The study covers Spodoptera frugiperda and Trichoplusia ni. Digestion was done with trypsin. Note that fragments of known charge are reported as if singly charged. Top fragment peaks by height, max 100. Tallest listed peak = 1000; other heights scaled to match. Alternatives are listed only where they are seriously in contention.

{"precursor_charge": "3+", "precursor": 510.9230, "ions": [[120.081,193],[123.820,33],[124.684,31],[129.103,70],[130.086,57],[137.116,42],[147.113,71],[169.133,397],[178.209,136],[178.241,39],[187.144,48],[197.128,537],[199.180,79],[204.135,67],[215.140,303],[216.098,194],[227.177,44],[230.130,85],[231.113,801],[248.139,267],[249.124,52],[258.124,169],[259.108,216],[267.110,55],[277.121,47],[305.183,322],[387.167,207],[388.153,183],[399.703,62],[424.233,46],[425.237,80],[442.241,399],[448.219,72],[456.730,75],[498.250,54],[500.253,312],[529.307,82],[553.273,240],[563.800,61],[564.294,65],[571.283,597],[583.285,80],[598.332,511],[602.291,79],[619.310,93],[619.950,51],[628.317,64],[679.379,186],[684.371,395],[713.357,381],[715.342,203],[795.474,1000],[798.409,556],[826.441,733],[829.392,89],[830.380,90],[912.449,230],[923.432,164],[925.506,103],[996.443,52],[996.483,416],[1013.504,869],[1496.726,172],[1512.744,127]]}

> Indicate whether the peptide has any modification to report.
No, none to report.

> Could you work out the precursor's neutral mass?
Neutral mass: 1529.747 Da; formula: (m/z − 1.00728) × 3.

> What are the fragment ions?
m/z 147.113: y1 +K
m/z 204.135: y2 +G
m/z 305.183: y3 +T
m/z 442.241: y4 +H
m/z 571.283: y5 +E
m/z 684.371: y6 +L
m/z 798.409: y7 +N
m/z 399.703: y7++
m/z 912.449: y8 +N
m/z 456.730: y8++
m/z 1013.504: y9 +T
m/z 563.800: y10++ +I
m/z 628.317: y11++ +E
m/z 619.310: b5
m/z 129.103: y1-H2O
m/z 130.086: y1-NH3
m/z 424.233: y4-H2O
m/z 553.273: y5-H2O
m/z 448.219: y8-NH3++
m/z 996.483: y9-NH3
m/z 498.250: y9-H2O++
m/z 258.124: b2-H2O
m/z 259.108: b2-NH3
m/z 387.167: b3-H2O
m/z 388.153: b3-NH3
m/z 500.253: b4-H2O
m/z 602.291: b5-NH3
m/z 715.342: b6-H2O
m/z 829.392: b7-H2O
m/z 830.380: b7-NH3
m/z 248.139: a2
m/z 187.144: int. IT-CO
m/z 197.128: int. IT-H2O
m/z 215.140: int. IT
m/z 216.098: int. TN
m/z 267.110: int. EH
m/z 120.081: imm(F)

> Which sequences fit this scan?
1. QFEITNNLEHTGK (very high)